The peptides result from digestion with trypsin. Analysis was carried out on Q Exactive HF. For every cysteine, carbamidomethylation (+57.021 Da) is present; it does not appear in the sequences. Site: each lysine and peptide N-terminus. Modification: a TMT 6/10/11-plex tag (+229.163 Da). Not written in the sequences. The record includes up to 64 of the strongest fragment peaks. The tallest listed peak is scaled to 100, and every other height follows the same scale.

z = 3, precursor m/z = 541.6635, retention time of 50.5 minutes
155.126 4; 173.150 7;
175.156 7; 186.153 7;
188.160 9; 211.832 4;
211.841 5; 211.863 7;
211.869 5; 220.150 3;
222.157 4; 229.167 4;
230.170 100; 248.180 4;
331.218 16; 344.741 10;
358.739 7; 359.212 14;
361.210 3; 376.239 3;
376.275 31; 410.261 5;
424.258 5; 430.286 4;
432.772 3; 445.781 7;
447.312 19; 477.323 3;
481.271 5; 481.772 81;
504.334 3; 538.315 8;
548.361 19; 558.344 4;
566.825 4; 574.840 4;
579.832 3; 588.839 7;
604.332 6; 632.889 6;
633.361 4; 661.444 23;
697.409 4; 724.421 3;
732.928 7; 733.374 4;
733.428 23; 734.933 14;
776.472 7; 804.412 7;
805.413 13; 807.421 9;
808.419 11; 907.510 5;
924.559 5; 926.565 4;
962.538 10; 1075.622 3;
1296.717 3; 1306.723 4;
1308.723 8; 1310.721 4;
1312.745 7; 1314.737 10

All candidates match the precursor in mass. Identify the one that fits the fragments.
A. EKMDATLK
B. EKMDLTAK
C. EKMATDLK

B: EKMDLTAK.

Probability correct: 0.99
Assigned peaks: 230.170 is cleaved tag, 331.218 is a1, 358.739 is b2²⁺, 359.212 is b1, 376.275 is y1, 424.258 is b3²⁺, 430.286 is y2-NH3, 447.312 is y2, 481.772 is b4²⁺, 538.315 is b5²⁺, 548.361 is y3, 579.832 is b6-H2O²⁺, 588.839 is b6²⁺, 604.332 is int(KMD), 632.889 is y7²⁺, 661.444 is y4, 776.472 is y5, 907.510 is y6, 962.538 is b4, 1075.622 is b5